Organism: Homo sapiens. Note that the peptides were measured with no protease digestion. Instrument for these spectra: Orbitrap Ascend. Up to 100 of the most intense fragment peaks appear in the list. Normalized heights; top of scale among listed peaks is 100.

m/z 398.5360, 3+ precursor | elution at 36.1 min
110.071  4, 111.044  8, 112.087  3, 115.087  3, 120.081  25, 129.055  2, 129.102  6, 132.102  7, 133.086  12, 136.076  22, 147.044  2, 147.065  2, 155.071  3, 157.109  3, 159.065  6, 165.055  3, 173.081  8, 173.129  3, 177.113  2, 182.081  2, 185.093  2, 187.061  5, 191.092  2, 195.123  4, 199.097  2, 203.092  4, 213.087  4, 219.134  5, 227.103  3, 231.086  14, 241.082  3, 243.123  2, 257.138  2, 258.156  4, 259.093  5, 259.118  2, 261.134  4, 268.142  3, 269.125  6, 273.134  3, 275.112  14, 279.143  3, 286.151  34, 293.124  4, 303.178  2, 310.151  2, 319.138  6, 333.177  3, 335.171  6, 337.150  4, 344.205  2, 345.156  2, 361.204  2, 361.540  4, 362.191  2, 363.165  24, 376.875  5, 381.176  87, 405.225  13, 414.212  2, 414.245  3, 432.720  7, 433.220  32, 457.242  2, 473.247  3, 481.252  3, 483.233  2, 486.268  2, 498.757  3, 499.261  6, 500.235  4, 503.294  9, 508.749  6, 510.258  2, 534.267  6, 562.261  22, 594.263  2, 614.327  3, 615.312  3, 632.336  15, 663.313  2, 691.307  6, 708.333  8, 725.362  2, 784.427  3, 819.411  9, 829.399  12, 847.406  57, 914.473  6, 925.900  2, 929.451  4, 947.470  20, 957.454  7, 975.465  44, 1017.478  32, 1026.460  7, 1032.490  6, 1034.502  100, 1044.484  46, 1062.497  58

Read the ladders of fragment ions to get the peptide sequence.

The precursor ion at m/z 398.5360 carries charge 3+, so its neutral mass is 1192.586 Da.

The y-ion series, read from the C-terminus, with a start of 19.018 (water plus a proton):
y1 132.102: +113.084 = L/I
y2 219.134: +87.032 = S
y4 503.294: +284.160 = tentatively Q + R, order unknown
y5 632.336: +129.042 = E
The gap from the last y ion to the whole peptide (MH+) is 561.26, which corresponds to a stretch that the mass alone does not identify

The b series is read from the N-terminus and starts from a proton (1.007):
b2 286.151: +285.144 = tentatively E + R, or V + W, order unknown
b3 433.220: +147.069 = F
b4 562.261: +129.041 = E
b5 691.307: +129.046 = E
b6 847.406: +156.099 = R
b7 975.465: +128.059 = Q
b8 1062.497: +87.032 = S
Delta (MH+ - H2O - last b): 113.09 = L/I

Sequence with mass gaps: <285.144>FEERQSL. L is written for L/I.

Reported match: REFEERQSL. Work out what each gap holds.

RE accounts for the 285.144 gap (calc. 285.144).
Calculated mass 1192.584 Da; observed 1192.586 Da.

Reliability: confident, 99%
Peaks accounted for: imm. R-NH3 at 112.087; imm. F at 120.081; y1+ at 132.102; y2+ at 219.134; internal EE-H2O at 241.082; a2+ at 258.156; internal EE at 259.093; b2-H2O+ at 268.142; b2-NH3+ at 269.125; b2+ at 286.151; b5-H2O++ at 337.150; a3+ at 405.225; internal ERQ at 414.212; b3+ at 433.220; y4-NH3+ at 486.268; y4+ at 503.294; a4+ at 534.267; b4+ at 562.261; y5-H2O+ at 614.327; y5-NH3+ at 615.312; y5+ at 632.336; a5+ at 663.313; b5+ at 691.307; a6+ at 819.411; b6-H2O+ at 829.399; b6+ at 847.406; a7+ at 947.470; b7-H2O+ at 957.454; b7+ at 975.465; a8+ at 1034.502; b8-H2O+ at 1044.484; b8+ at 1062.497